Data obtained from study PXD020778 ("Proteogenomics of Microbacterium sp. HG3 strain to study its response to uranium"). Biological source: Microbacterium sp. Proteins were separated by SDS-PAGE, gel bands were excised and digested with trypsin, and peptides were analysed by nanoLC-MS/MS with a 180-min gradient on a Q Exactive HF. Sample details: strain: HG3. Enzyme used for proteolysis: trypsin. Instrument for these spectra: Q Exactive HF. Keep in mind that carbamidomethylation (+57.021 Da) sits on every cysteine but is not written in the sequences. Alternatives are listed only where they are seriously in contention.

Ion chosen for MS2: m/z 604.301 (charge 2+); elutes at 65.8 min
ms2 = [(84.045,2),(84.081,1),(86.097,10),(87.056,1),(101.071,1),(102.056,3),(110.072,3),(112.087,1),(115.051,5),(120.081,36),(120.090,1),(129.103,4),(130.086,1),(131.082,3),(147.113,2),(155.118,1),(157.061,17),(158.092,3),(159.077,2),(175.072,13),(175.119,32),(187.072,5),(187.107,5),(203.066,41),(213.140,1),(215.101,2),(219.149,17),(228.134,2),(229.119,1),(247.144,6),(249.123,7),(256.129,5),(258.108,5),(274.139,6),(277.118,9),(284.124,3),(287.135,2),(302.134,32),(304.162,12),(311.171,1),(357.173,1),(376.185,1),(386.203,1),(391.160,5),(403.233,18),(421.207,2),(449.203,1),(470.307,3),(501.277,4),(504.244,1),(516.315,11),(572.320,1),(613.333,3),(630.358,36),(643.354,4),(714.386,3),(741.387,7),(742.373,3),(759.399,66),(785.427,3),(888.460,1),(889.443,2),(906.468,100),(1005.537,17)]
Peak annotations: 175.12 [y(1) +R]; 304.16 [y(2) +E]; 403.23 [y(3) +V]; 516.32 [y(4) +L]; 630.36 [y(5) +N]; 759.40 [y(6) +E]; 906.47 [y(7) +F]; 1005.54 [y(8) +V]; 203.07 [b(2) +SD]; 302.13 [b(3) +V]; 449.20 [b(4) +F]; 158.09 [y(1)-NH3]; 287.14 [y(2)-NH3]; 386.20 [y(3)-NH3]; 613.33 [y(5)-NH3]; 741.39 [y(6)-H2O]; 742.37 [y(6)-NH3]; 888.46 [y(7)-H2O]; 889.44 [y(7)-NH3]; 284.12 [b(3)-H2O]; 175.07 [a(2)]; 274.14 [a(3)]; 421.21 [a(4)]; 187.11 [int DV-CO]; 215.10 [int DV]; 219.15 [int VF-CO]; 228.13 [int NL]; 229.12 [int VE]; 247.14 [int VF]; 249.12 [int FE-CO]; 277.12 [int FE]; 376.19 [int VFE]; 391.16 [int FEN]; 504.24 [int FENL]; 84.05 [Imm-E-H2O]; 86.10 [Imm-L/I]; 87.06 [Imm-N]; 102.06 [Imm-E]; 112.09 [Imm-R-NH3]; 120.08 [Imm-F]
Matches:
* SDVFENLVER (0.99)
Formula: C52H82N14O19 | Cleavages seen: 8 of 9 | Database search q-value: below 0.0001 | Measured neutral mass: 1206.587 Da